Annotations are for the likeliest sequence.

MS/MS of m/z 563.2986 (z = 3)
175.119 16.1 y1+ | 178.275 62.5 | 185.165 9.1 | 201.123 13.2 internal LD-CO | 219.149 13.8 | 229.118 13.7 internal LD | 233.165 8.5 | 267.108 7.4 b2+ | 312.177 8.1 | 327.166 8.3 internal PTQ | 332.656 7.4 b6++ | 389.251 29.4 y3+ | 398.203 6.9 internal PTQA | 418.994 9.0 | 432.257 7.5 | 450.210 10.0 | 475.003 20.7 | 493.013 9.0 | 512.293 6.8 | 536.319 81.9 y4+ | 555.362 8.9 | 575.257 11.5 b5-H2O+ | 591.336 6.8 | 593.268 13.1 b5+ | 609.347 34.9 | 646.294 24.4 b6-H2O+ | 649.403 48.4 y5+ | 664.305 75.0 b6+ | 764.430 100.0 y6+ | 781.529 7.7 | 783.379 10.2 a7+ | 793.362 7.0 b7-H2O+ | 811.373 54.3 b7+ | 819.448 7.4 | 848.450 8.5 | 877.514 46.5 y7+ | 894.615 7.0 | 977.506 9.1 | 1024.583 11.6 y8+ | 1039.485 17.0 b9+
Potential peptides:
- EHPTQAFLDLFTIR - 99%
PTMs: none
Matched intensity: 70%
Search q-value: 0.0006
From protein: Multifunctional protein URA2 (URA2, P07259)
Taxon: Saccharomyces cerevisiae

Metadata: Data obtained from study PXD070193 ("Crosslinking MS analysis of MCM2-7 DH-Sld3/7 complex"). The sample material stems from Saccharomyces cerevisiae. Recorded for this sample: run type: fraction series; material: purified MCM2-7 double hexamer-Sld3/Sld7 protein complex; treatment: BS3 crosslinking; dose: 5 mM BS3; extract: tryptic peptides, size exclusion enriched crosslinked peptides; fraction: SEC fraction 10. Proteins were subjected to digestion with trypsin. The mass spectrometer was Orbitrap Fusion Lumos.